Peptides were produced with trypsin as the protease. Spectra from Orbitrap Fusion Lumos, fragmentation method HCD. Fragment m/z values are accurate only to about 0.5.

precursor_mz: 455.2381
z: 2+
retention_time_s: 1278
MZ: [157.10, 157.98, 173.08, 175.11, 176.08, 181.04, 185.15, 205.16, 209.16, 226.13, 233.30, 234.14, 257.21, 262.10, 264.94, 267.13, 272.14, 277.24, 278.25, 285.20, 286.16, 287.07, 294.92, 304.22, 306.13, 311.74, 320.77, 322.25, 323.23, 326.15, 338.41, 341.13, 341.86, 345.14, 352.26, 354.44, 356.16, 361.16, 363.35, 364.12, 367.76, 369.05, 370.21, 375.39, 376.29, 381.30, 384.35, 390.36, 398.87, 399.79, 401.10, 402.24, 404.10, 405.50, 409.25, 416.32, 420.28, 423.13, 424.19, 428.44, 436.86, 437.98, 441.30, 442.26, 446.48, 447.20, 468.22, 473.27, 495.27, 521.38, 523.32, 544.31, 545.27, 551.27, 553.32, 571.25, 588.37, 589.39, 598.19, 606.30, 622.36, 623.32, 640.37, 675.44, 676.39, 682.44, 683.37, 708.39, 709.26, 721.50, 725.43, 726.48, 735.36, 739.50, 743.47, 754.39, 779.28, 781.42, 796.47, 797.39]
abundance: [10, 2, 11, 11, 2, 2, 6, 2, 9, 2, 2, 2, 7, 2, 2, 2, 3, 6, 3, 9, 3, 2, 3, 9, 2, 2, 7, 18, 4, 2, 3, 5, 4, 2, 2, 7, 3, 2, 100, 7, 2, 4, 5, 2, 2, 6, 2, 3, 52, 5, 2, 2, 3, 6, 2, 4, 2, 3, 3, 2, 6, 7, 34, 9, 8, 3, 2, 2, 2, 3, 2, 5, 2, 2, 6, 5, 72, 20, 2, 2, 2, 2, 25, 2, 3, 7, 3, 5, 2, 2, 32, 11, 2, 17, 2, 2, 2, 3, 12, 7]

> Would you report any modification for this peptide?
Negative.

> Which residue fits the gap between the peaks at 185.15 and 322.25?
The interval measures 137.10 and matches histidine (H), residue mass 137.06.

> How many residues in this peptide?
It has 7 residues.

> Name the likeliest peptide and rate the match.
IAHFHER
Conf.: 99%
Runners-up: none found

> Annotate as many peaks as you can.
y(5)^2+ at 363.35, y(4) at 588.37, y(6)^2+ at 398.87, y(3) at 441.30, y(5) at 725.43, y(4) iso1 at 589.39, b(3) at 322.25, y(6) at 796.47, y(5) iso1 at 726.48, y(1) at 175.11, a(2) or y(1)-H2O at 157.10, y(3) iso1 at 442.26, y(2) or b(3)-H2O at 304.22, y(6) iso1 at 797.39, b(2) at 185.15, y(5)-NH3 at 708.39, b(6) at 735.36, y(5)-NH3 iso1 at 709.26

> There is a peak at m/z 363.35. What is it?
The m/z 363.35 peak is y(5)^2+, meaning the last 5 residues (HFHER), charge 2+.